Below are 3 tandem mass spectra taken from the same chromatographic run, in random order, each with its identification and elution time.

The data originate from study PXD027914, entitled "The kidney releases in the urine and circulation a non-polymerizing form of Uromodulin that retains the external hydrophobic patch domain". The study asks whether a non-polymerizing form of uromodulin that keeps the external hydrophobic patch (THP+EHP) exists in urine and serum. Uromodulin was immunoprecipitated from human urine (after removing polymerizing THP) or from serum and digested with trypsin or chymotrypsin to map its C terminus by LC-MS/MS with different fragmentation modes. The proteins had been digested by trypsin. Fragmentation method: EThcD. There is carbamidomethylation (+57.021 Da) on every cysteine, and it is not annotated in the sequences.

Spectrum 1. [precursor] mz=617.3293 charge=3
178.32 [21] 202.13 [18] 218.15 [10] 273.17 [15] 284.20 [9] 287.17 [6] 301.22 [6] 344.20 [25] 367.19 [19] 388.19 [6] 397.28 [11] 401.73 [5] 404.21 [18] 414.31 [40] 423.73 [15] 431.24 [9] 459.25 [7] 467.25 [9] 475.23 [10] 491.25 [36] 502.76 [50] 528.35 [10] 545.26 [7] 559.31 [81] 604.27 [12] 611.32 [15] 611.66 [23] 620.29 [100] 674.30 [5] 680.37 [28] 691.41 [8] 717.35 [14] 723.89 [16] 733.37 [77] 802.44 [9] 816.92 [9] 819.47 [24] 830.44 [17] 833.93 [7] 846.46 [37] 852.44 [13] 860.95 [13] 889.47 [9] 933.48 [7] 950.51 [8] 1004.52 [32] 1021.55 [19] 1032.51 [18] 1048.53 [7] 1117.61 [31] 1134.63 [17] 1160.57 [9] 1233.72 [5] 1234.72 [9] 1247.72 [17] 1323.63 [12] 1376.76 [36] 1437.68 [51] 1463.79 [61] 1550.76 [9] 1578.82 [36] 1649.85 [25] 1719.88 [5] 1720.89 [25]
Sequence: IAVLNYQMALLESDAAK
Confidence: almost certain, 99%
Other possibilities: -
Assigned peaks: 218.15 (y2) | 404.21 (y4) | 491.25 (y5) | 620.29 (y6) | 733.37 (y7) | 367.19 (y7++) | 846.46 (y8) | 423.73 (y8++) | 459.25 (y9++) | 1048.53 (y10) | 202.13 (z2) | 273.17 (z3) | 388.19 (z4) | 475.23 (z5) | 604.27 (z6) | 717.35 (z7) | 830.44 (z8) | 1032.51 (z10) | 1160.57 (z11) | 1323.63 (z12) | 1437.68 (z13) | 1550.76 (z14) | 284.20 (b3) | 397.28 (b4) | 802.44 (b7) | 933.48 (b8) | 1004.52 (b9) | 1117.61 (b10) | 301.22 (c3) | 414.31 (c4) | 528.35 (c5) | 691.41 (c6) | 819.47 (c7) | 950.51 (c8) | 1021.55 (c9) | 1134.63 (c10) | 1247.72 (c11) | 1376.76 (c12) | 1463.79 (c13) | 1578.82 (c14) | 1649.85 (c15) | 1720.89 (c16) | 1719.88 (c16-H) | 611.32 (p-H2O+++) | 611.66 (p-H2O+++ iso1)
Eluted at 126.5 min

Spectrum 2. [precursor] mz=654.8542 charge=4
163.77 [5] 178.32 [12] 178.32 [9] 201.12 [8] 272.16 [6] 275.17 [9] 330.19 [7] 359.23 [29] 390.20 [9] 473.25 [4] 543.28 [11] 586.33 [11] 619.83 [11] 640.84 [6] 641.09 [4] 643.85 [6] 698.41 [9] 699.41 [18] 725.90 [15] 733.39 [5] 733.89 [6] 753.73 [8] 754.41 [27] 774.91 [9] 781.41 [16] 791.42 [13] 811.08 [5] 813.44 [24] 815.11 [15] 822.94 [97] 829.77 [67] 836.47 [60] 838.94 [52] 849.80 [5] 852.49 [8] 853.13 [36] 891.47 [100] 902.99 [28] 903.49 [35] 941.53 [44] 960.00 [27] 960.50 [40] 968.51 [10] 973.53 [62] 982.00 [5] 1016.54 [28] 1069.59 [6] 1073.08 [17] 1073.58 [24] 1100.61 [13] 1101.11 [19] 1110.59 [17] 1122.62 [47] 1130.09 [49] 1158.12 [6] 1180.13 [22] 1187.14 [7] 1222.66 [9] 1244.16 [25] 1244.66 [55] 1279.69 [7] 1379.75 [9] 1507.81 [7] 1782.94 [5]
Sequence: LDLEPIDKQVPNAGHHHLLVDQK
Confidence: almost certain, 99%
Other possibilities: -
Assigned peaks: 275.17 (y2) | 390.20 (y3) | 852.49 (y7) | 733.39 (y13++) | 968.51 (y17++) | 1073.58 (y19++) | 473.25 (z4) | 586.33 (z5) | 699.41 (z6) | 836.47 (z7) | 973.53 (z8) | 1110.59 (z9) | 619.83 (z11++) | 774.91 (z14++) | 838.94 (z15++) | 902.99 (z16++) | 960.50 (z17++) | 1130.09 (z20++) | 753.73 (z20+++) | 791.42 (z21+++) | 781.41 (b21+++) | 359.23 (c3) | 698.41 (c6) | 813.44 (c7) | 941.53 (c8) | 1069.59 (c9) | 1379.75 (c12) | 725.90 (c13++) | 1507.81 (c14) | 754.41 (c14++) | 822.94 (c15++) | 891.47 (c16++) | 960.00 (c17++) | 1016.54 (c18++) | 1073.08 (c19++) | 1122.62 (c20++) | 1180.13 (c21++) | 1244.16 (c22++) | 829.77 (c22+++) | 201.12 (a2) | 733.89 (y13++ iso1) | 903.49 (z16++ iso1) | 1244.66 (c22++ iso1)
Eluted at 62.3 min

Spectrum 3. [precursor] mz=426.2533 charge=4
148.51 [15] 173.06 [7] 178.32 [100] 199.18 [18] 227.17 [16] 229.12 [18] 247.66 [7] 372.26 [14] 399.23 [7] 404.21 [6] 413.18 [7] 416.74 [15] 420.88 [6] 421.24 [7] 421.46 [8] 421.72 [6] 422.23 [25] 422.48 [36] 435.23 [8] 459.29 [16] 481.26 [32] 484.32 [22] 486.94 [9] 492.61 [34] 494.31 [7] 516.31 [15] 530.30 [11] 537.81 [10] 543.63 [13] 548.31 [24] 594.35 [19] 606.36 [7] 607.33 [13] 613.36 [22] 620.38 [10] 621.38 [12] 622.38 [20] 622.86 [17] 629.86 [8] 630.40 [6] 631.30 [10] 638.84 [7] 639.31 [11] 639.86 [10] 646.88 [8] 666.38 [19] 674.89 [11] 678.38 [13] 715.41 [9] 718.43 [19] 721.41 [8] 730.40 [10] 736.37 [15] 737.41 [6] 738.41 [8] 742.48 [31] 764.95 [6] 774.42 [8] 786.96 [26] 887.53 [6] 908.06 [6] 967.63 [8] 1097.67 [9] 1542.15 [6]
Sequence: LIQSGLIKPEELPHK
Confidence: almost certain, 99%
Other possibilities: -
Assigned peaks: 494.31 (y4) | 247.66 (y4++) | 738.41 (y13++) | 492.61 (y13+++) | 530.30 (y14+++) | 607.33 (z5) | 736.37 (z6) | 481.26 (z8++) | 537.81 (z9++) | 594.35 (z10++) | 622.86 (z11++) | 666.38 (z12++) | 730.40 (z13++) | 227.17 (b2) | 372.26 (c3) | 459.29 (c4) | 516.31 (c5) | 742.48 (c7) | 967.63 (c9) | 484.32 (c9++) | 613.36 (c11++) | 718.43 (c13++) | 786.96 (c14++) | 199.18 (a2)
Eluted at 55.8 min